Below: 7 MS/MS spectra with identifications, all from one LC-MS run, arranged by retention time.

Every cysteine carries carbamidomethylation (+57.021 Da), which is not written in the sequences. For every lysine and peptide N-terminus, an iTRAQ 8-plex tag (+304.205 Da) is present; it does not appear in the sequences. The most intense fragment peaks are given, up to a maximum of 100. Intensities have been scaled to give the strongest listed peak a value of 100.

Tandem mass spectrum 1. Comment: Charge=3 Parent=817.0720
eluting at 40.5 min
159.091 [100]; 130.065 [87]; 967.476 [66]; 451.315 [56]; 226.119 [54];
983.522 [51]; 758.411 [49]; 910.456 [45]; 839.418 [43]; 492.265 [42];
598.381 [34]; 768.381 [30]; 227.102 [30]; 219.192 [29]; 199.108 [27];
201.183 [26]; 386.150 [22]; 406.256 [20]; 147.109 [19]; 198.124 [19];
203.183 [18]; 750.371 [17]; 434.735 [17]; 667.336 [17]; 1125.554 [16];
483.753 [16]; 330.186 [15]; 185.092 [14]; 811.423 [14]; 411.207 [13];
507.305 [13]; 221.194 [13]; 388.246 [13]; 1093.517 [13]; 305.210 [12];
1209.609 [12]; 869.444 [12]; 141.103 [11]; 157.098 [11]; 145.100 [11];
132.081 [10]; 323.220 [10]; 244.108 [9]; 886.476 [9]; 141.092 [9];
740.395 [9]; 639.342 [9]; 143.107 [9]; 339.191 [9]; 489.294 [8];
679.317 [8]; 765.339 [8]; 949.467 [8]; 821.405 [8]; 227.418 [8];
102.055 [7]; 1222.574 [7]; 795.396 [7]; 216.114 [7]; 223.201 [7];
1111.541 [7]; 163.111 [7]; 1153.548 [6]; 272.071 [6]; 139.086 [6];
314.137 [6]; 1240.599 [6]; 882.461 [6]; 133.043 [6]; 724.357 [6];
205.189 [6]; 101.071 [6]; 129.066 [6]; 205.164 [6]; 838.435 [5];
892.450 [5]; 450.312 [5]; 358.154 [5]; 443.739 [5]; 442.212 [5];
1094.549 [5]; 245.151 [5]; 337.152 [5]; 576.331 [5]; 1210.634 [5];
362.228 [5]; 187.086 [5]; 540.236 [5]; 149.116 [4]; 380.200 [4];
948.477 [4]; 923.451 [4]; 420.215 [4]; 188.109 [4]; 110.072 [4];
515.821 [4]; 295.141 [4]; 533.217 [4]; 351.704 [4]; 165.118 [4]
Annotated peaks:
451.32,y1 +K
598.38,y2 +F
758.41,y3 +C
886.48,y4 +Q
443.74,y4++
983.52,y5 +P
492.27,y5++
1209.61,y7 +PE
406.26,b1 +T
507.31,b2 +T
667.34,b3 +C
768.38,b4 +T
839.42,b5 +A
910.46,b6 +A
967.48,b7 +G
1153.55,b8 +W
869.44,y4-NH3
483.75,y5-NH3++
1094.55,y6-H2O
489.29,b2-H2O
750.37,b4-H2O
821.41,b5-H2O
892.45,b6-H2O
949.47,b7-H2O
1222.57,b9-H2O
639.34,a3
811.42,a5
882.46,a6
1125.55,a8
129.07,int(AG)
157.10,int(SP-CO)
185.09,int(SP)
198.12,int(PQ-CO)
199.11,int(PE-CO)
226.12,int(PQ)
227.10,int(PE)
244.11,int(GW)
533.22,int(PQCF)
101.07,Q immonium
102.06,E immonium
133.04,C(cam) immonium
159.09,W immonium
305.21,tag ion
Sequences that fit:
#1 TTCTAAGWSPEPQCFK, probability 99%
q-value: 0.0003 | Measured neutral mass: 2448.194 Da | Order taken from the database: P10-E11

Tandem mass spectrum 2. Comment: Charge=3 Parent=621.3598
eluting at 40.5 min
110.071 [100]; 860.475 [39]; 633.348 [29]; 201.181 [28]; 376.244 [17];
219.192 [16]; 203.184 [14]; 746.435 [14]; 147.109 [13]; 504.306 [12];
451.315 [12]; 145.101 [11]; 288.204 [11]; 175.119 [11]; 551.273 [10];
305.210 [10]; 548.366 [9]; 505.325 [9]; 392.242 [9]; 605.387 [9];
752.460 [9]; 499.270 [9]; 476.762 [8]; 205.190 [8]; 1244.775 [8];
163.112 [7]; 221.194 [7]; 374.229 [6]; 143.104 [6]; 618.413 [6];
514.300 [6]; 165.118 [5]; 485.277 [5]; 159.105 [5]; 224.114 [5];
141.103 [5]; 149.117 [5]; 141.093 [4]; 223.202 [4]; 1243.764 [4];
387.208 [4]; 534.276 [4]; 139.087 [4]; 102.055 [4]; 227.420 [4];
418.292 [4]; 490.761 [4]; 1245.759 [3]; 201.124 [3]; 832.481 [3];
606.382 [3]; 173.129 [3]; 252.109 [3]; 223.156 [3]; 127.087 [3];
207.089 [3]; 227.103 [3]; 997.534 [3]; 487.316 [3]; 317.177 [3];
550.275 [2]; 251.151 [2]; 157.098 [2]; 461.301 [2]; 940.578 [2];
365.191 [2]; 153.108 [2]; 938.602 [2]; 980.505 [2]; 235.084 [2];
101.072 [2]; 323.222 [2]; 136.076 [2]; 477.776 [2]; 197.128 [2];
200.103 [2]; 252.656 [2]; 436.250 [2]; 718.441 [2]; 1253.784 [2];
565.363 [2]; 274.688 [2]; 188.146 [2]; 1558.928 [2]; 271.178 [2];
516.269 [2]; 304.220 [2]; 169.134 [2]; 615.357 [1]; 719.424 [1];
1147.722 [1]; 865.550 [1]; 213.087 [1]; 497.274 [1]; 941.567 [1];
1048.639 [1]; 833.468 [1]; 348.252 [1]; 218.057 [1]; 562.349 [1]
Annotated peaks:
451.32,y1 +K
548.37,y2 +P
274.69,y2++
605.39,y3 +G
752.46,y4 +F
865.55,y5 +L
615.36,y8++ +INH
376.24,b1 +A
504.31,b2 +Q
633.35,b3 +E
746.44,b4 +I
860.48,b5 +N
997.53,b6 +H
499.27,b6++
980.51,b6-NH3
490.76,b6-NH3++
348.25,a1
718.44,a4
832.48,a5
223.16,int(HL-CO)
224.11,int(NH-CO)
251.15,int(HL)
252.11,int(NH)
365.19,int(INH)
101.07,Q immonium
102.06,E immonium
110.07,H immonium
305.21,tag ion
Sequences that fit:
#1 AQEINHLFGPK, probability 99%
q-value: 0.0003 | Protein's organism: Capra hircus | Measured neutral mass: 1861.058 Da | Order taken from the database: none

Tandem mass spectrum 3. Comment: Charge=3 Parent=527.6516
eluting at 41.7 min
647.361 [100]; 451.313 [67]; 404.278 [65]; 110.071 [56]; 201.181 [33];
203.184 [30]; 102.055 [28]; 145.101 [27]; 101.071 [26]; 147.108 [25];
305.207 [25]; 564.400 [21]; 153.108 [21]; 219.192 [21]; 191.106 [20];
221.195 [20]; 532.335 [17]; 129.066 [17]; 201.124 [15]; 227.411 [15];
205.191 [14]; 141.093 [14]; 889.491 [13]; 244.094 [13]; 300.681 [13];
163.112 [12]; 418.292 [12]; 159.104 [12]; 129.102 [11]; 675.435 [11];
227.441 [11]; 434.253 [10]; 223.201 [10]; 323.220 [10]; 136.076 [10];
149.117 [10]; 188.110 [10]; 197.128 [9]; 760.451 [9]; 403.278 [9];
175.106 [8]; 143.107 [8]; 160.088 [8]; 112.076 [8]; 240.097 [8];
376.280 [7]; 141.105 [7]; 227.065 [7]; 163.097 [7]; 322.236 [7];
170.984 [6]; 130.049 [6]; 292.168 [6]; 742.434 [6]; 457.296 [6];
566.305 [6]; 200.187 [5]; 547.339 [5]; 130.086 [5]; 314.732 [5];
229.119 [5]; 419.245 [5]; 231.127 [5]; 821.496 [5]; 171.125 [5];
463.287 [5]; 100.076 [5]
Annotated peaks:
451.31,y1 +K
564.40,y2 +L
821.50,y4 +EQ
404.28,b1 +V
532.34,b2 +Q
647.36,b3 +D
760.45,b4 +I
889.49,b5 +E
675.44,y3-NH3
742.43,b4-H2O
376.28,a1
101.07,Q immonium
102.06,E immonium
305.21,tag ion
Sequences that fit:
#1 VQDIEQLK, probability 99%
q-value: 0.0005 | Protein's organism: Capra hircus | Measured neutral mass: 1579.933 Da | Order taken from the database: none

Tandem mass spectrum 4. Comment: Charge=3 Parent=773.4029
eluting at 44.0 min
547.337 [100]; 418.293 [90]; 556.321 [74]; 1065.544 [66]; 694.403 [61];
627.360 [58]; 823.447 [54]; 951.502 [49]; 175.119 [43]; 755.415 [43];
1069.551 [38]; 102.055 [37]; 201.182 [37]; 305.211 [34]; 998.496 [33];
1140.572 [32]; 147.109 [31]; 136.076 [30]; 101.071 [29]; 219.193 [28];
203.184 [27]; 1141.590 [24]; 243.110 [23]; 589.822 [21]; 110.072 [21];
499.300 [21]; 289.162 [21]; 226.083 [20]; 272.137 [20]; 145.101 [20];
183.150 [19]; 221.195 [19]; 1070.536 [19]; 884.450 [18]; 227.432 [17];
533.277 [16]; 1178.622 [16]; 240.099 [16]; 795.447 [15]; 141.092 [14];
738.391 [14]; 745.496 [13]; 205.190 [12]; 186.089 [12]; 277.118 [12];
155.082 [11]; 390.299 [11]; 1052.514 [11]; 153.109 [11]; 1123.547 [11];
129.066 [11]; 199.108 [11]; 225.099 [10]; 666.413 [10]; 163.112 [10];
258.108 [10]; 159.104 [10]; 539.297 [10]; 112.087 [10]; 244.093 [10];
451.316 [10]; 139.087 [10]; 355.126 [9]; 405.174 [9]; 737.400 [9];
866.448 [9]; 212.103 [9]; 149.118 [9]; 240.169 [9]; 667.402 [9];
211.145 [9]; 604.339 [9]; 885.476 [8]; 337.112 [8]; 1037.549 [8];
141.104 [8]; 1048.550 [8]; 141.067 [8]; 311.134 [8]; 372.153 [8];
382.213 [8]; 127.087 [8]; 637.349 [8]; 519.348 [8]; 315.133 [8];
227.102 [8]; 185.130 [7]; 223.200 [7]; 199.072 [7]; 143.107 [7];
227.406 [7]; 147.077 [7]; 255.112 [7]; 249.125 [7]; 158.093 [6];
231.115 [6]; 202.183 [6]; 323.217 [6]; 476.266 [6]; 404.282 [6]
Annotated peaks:
175.12,y1 +R
289.16,y2 +N
499.30,y4 +PI
556.32,y5 +G
627.36,y6 +A
755.42,y7 +Q
884.45,y8 +E
998.50,y9 +N
1069.55,y10 +A
1140.57,y11 +A
418.29,b1 +I
547.34,b2 +E
694.40,b3 +F
823.45,b4 +E
951.50,b5 +Q
1065.54,b6 +N
1178.62,b7 +L
158.09,y1-NH3
272.14,y2-NH3
539.30,y5-NH3
738.39,y7-NH3
866.45,y8-H2O
1052.51,y10-NH3
1123.55,y11-NH3
390.30,a1
519.35,a2
666.41,a3
795.45,a4
1037.55,a6
127.09,int(GP-CO)
129.07,int(AG)
155.08,int(GP)
183.15,int(PI-CO)
185.13,int(LA)
186.09,int(AN)
211.15,int(PI)
226.08,int(NE-H2O)
240.10,int(EQ-H2O)
243.11,int(QN)
244.09,int(NE)
258.11,int(EQ)
277.12,int(EF)
405.17,int(FEQ)
101.07,Q immonium
102.06,E immonium
112.09,R-NH3 immonium
305.21,tag ion
Sequences that fit:
#1 IEFEQNLAANEQAGPINR, probability 99%
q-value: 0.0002 | Measured neutral mass: 2317.187 Da | Order taken from the database: P15-I16

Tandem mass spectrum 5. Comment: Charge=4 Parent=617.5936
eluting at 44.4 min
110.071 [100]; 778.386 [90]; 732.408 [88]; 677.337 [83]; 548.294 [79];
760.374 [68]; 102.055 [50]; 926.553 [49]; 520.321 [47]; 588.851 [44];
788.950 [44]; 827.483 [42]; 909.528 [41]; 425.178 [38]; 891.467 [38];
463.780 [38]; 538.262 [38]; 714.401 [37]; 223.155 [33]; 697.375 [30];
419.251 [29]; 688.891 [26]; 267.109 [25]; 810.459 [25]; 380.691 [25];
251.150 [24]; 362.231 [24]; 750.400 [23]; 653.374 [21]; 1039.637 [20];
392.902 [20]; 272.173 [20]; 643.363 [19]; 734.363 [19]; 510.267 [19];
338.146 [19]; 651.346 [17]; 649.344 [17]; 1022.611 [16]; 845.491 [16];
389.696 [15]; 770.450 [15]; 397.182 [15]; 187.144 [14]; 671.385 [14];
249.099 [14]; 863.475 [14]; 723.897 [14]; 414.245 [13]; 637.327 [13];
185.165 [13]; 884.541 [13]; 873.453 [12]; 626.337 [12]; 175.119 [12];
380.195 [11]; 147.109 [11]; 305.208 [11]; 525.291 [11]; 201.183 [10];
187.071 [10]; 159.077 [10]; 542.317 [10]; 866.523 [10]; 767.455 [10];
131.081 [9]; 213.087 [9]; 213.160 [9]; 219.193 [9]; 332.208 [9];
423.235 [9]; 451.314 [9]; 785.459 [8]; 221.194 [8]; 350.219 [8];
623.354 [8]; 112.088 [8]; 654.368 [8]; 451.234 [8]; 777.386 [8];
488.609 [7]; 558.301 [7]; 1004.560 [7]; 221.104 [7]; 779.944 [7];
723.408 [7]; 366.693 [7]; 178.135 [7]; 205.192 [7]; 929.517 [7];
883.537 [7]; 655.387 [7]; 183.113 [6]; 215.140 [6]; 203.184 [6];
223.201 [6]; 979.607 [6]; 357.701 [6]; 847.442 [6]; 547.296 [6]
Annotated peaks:
175.12,y1 +R
272.17,y2 +P
542.32,y5 +GGR
643.36,y6 +T
714.40,y7 +A
357.70,y7++
827.48,y8 +I
414.25,y8++
926.55,y9 +V
463.78,y9++
1039.64,y10 +I
520.32,y10++
588.85,y11++ +H
392.90,y11+++
653.37,y12++ +E
688.89,y13++ +A
732.41,y14++ +S
488.61,y14+++
788.95,y15++ +L
845.49,y16++ +L
362.23,b1 +G
419.25,b2 +G
548.29,b3 +E
677.34,b4 +E
778.39,b5 +T
891.47,b6 +L
1004.56,b7 +L
525.29,y5-NH3
626.34,y6-NH3
697.38,y7-NH3
810.46,y8-NH3
909.53,y9-NH3
1022.61,y10-NH3
723.41,y14-H2O++
723.90,y14-NH3++
779.94,y15-H2O++
760.37,b5-H2O
873.45,b6-H2O
649.34,a4
863.48,a6
131.08,int(SA-CO)
159.08,int(SA)
185.17,int(IV-CO)
187.07,int(GE)
187.14,int(TL-CO)
213.16,int(IV)
215.14,int(TL)
223.16,int(HI-CO)
249.10,int(EH-H2O)
251.15,int(HI)
267.11,int(EH)
338.15,int(AEH)
350.22,int(HIV)
380.20,int(EHI)
425.18,int(SAEH)
102.06,E immonium
110.07,H immonium
112.09,R-NH3 immonium
Sequences that fit:
#1 GGEETLLSAEHIVIATGGRPR, probability 99%
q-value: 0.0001 | Protein's organism: Capra hircus | Measured neutral mass: 2466.345 Da | Order taken from the database: G17-R19

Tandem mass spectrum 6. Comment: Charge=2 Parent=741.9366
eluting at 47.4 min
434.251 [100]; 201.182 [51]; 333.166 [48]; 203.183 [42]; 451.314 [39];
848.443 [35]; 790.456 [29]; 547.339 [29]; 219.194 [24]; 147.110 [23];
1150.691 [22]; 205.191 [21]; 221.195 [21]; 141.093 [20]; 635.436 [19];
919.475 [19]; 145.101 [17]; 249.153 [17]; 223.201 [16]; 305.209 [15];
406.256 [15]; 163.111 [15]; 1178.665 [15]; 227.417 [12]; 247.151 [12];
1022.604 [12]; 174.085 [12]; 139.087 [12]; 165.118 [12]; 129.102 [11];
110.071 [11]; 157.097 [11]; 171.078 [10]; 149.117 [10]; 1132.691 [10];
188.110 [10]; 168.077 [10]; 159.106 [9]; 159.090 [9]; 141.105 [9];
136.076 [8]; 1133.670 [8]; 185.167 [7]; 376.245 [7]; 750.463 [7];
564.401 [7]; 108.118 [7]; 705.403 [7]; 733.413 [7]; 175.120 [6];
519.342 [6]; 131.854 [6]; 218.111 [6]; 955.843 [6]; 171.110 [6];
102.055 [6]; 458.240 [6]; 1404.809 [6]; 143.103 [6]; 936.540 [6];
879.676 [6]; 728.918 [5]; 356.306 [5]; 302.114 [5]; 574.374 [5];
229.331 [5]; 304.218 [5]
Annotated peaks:
451.31,y1 +K
564.40,y2 +L
635.44,y3 +A
750.46,y4 +D
936.54,y5 +W
434.25,b1 +E
547.34,b2 +I
733.41,b3 +W
848.44,b4 +D
919.48,b5 +A
406.26,a1
519.34,a2
102.06,E immonium
159.09,W immonium
305.21,tag ion
Sequences that fit:
#1 EIWDALK, probability 99%
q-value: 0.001 | Measured neutral mass: 1481.859 Da | Order taken from the database: none

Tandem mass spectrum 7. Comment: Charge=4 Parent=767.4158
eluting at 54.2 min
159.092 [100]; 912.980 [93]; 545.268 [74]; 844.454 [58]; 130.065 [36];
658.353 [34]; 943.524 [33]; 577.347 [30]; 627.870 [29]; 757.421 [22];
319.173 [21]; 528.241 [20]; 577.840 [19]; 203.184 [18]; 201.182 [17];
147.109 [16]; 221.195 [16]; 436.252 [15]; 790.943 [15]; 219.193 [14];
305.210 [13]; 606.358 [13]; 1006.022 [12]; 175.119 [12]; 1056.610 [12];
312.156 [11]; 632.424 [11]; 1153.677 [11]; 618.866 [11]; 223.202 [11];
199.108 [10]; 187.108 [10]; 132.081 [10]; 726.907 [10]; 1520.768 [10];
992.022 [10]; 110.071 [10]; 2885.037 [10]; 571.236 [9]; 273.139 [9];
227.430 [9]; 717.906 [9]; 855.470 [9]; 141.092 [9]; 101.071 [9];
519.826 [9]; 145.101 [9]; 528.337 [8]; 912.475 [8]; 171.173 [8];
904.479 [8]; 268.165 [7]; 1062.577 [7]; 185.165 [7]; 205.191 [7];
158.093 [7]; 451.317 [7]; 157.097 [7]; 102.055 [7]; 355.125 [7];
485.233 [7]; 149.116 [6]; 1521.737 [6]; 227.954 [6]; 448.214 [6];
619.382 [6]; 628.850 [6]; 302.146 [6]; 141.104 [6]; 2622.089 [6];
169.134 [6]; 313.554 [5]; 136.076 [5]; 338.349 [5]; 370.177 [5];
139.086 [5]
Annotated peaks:
175.12,y1 +R
319.17,y3 +GS
448.21,y4 +E
545.27,y5 +P
273.14,y5++
658.35,y6 +L
757.42,y7 +V
844.45,y8 +S
943.52,y9 +V
1056.61,y10 +L
436.25,b1 +M
606.36,b3 +GL
519.83,b4++ +K
1153.68,b5 +D
577.35,b5++
627.87,b6++ +T
726.91,b8++ +PT
790.94,b9++ +Q
855.47,b10++ +E
912.98,b11++ +D
1006.02,b12++ +W
1062.58,b13++ +L
158.09,y1-NH3
302.15,y3-NH3
528.24,y5-NH3
618.87,b6-H2O++
717.91,b8-H2O++
904.48,b11-NH3++
187.11,int(VS)
199.11,int(TP)
571.24,int(PTQED)
101.07,Q immonium
102.06,E immonium
159.09,W immonium
305.21,tag ion
Sequences that fit:
#1 MGLKDTPTQEDWLVSVLPEGSR, probability 99%
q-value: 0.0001 | Measured neutral mass: 3065.634 Da | Order taken from the database: G2-L3, P7-T8, G20-S21

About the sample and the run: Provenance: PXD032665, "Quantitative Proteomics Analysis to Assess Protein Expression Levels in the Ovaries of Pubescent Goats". organism=Capra hircus. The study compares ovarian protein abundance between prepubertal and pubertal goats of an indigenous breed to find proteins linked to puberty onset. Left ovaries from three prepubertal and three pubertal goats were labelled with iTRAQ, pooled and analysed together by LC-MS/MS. The sample: strain: Anhui white goat; material: ovary; itraq mix: prepubertal and pubertal ovaries. Proteolytic enzyme: trypsin. Instrument used: Q Exactive HF.